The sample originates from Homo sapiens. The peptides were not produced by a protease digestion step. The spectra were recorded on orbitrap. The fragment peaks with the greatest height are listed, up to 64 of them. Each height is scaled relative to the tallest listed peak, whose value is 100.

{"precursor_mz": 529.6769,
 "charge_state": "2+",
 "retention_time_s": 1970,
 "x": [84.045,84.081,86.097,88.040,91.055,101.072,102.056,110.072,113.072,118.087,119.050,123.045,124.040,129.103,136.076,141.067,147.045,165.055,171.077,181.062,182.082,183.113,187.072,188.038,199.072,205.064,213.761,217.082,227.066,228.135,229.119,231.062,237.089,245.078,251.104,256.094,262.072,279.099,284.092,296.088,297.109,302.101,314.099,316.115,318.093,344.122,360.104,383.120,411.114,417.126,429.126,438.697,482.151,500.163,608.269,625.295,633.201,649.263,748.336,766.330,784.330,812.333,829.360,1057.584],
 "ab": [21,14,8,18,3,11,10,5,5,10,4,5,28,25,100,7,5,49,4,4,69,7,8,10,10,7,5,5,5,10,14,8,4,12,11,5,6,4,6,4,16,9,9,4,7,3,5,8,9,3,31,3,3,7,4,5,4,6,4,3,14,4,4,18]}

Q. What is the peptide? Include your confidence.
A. ESDDADEDY (0.98)

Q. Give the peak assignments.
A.
84.045 immonium E-H2O
88.040 immonium D
102.056 a1+
136.076 immonium Y
182.082 y1+
199.072 b2-H2O+
217.082 b2+
279.099 y2-H2O+
297.109 y2+
302.101 int. DDA
314.099 b3-H2O+
316.115 int. ADE
318.093 int. SDD
360.104 int. DED
417.126 int. DDAD
429.126 b4-H2O+
500.163 b5-H2O+
633.201 b6+

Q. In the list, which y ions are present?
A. y1 and y2.

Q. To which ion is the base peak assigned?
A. m/z 136.076 represents immonium Y, namely the immonium ion of tyrosine.

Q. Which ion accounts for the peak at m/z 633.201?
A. The ion b6+ gives the peak at m/z 633.201; it corresponds to the first 6 residues (ESDDAD), charge 1+.